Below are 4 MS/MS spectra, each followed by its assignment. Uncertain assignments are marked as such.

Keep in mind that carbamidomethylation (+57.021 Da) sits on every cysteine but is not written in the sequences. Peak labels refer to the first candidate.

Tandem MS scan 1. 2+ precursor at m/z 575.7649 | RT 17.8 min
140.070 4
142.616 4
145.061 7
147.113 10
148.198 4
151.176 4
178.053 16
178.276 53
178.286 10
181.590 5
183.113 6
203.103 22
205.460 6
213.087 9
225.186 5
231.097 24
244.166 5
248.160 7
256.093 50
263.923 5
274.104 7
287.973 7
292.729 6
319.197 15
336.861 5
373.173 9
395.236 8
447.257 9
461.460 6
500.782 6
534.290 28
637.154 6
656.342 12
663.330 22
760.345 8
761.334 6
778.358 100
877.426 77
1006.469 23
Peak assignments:
147.11: y1
248.16: y2
319.20: y3
447.26: y4
534.29: y5
663.33: y6
778.36: y7
877.43: y8
1006.47: y9
145.06: b1
274.10: b2
373.17: b3
760.35: y7-H2O
761.33: y7-NH3
256.09: b2-H2O
Best hit: [Carbamyl]-TEVDESQATK
Assignment confidence: 0.90
Precursor mass error: +0.2 ppm; Source protein: Disks large-associated protein 5 (DLGAP5, Q15398); Protein's organism: Homo sapiens; Precursor neutral mass: 1149.515 Da

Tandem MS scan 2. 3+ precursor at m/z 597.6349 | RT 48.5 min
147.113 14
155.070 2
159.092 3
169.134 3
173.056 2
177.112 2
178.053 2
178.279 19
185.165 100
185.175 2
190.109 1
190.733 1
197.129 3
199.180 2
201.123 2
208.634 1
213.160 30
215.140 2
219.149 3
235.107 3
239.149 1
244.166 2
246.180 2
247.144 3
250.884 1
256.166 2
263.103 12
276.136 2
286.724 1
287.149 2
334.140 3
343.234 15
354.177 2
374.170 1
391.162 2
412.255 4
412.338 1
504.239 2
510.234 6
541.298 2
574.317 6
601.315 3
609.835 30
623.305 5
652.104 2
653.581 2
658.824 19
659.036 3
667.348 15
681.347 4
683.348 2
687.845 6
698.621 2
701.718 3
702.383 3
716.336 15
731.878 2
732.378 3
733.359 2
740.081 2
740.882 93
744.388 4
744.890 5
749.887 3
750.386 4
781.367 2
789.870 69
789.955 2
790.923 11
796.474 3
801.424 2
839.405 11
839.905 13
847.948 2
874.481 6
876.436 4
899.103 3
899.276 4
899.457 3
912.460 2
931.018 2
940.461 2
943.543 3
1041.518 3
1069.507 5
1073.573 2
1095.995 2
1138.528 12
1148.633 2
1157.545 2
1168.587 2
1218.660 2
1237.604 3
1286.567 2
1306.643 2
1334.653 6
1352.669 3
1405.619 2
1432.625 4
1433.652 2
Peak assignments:
147.11: y1
246.18: y2
343.23: y3
510.23: y4
1041.52: y8
623.31: y10^2
658.82: y11^2
716.34: y12^2
789.87: y13^2
839.41: y14^2
213.16: b2
750.39: b7
412.26: y4-H3PO4
541.30: y5-H3PO4
796.47: y7-H3PO4
876.44: y7-H2O
943.54: y8-H3PO4
574.32: y10-H3PO4^2
1218.66: y11-H3PO4
609.84: y11-H3PO4^2
667.35: y12-H3PO4^2
740.88: y13-H3PO4^2
732.38: b7-H2O
185.17: a2
169.13: int(PV-CO)
197.13: int(PV)
219.15: int(VF-CO)
235.11: int(FD-CO)
247.14: int(VF)
263.10: int(FD)
276.14: int(AGF)
334.14: int(FDA)
391.16: int(FDAG)
839.91: y14^2 iso1
Best hit: IVFDAGFFRVES[Phospho]PVK
Assignment confidence: 0.99
Precursor mass error: +1.4 ppm; Source protein: Disks large-associated protein 5 (DLGAP5, Q15398); Protein's organism: Homo sapiens; Precursor neutral mass: 1789.883 Da

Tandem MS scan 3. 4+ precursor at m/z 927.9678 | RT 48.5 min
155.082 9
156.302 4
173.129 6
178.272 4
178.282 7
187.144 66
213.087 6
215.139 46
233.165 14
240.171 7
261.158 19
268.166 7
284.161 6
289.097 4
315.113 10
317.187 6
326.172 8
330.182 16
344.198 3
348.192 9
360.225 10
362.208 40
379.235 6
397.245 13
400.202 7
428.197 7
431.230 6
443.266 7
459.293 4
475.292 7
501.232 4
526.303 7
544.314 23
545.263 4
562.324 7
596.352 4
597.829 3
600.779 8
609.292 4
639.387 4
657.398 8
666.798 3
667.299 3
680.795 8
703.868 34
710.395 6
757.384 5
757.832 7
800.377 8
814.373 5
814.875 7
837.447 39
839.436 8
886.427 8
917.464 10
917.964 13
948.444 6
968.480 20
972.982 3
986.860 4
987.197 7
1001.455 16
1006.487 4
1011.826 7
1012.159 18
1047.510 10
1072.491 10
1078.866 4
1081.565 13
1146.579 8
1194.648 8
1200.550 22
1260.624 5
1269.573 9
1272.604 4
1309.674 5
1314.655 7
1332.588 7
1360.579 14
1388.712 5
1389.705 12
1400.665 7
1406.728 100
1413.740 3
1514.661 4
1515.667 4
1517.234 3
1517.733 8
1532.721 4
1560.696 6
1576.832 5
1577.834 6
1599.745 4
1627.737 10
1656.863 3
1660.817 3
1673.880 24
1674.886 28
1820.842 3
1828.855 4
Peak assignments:
261.16: y2
360.23: y3
459.29: y4
596.35: y5
710.40: y6
839.44: y7
968.48: y8
1081.57: y9
1194.65: y10
597.83: y10^2
1309.67: y11
1406.73: y12
703.87: y12^2
1576.83: y14
1673.88: y15
837.45: y15^2
917.46: y16^2
1517.73: y27^2
1012.16: y27^3
1078.87: y29^3
215.14: b2
362.21: b3
475.29: b4
562.32: b5
1314.66: b24^2
1388.71: y12-H2O
1389.71: y12-NH3
1656.86: y15-NH3
972.98: y17-NH3^2
344.20: b3-H2O
544.31: b5-H2O
657.40: b6-H2O
187.14: a2
155.08: int(PG)
213.09: int(PD)
268.17: int(PGL)
289.10: int(QC)
315.11: int(CPG)
326.17: int(LPD)
330.18: int(FLS-H2O)
348.19: int(FLS)
428.20: int(CPGL)
917.96: y16^2 iso1
1577.83: y14 iso1
1674.89: y15 iso1
Best hit: TLFLSIPESR[Deamidated]SSIEDAQCPGLPDLIEENHVVNK
Assignment confidence: 0.50
Other candidates: TLFLSIPESRSSIEDAQCPGLPDLIEENHVVNK at M+1 (prob. 0.20); TLFLSIPESRSSIEDAQ[Deamidated]CPGLPDLIEENHVVNK (prob. 0.20)
Source protein: Disks large-associated protein 5 (DLGAP5, Q15398); Protein's organism: Homo sapiens; Precursor neutral mass: 3707.842 Da

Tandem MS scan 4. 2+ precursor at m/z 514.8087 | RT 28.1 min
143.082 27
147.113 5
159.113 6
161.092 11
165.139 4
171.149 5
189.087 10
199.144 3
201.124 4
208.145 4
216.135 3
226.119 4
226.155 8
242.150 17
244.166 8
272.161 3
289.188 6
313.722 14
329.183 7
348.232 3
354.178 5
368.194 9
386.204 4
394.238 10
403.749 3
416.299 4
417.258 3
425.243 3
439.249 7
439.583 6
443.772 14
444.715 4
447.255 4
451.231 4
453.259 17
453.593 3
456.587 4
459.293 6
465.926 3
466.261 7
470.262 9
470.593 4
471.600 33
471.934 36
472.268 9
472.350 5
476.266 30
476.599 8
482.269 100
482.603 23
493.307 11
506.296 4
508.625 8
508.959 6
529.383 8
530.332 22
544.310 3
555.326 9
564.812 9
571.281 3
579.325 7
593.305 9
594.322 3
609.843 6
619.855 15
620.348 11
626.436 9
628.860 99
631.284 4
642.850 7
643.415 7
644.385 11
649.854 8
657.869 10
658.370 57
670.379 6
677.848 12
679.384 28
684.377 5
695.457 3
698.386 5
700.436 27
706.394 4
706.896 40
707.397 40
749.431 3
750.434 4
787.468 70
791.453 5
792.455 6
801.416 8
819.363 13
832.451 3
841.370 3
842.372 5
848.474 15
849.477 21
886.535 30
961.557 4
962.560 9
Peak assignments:
147.11: y1
244.17: y2
459.29: y4
530.33: y5
643.42: y6
700.44: y7
787.47: y8
394.24: y8^2
886.54: y9
443.77: y9^2
143.08: b1
242.15: b2
329.18: b3
386.20: b4
226.16: y2-H2O
368.19: b4-H2O
506.30: prec-NH3^2
272.16: int(IAS)
Best hit: [Carbamyl]-VVSGIASKPK
Assignment confidence: 0.80
Other candidates: anything else (prob. 0.20)
Precursor neutral mass: 1027.603 Da

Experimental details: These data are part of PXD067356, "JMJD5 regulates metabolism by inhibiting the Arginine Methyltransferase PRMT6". The study's record names Homo sapiens and Mus musculus. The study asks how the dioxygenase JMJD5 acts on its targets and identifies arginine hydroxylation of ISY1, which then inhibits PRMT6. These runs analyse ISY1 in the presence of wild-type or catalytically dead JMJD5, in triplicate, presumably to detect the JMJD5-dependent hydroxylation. enzyme=trypsin. MS instrument: Orbitrap Fusion Lumos | fragmentation: HCD.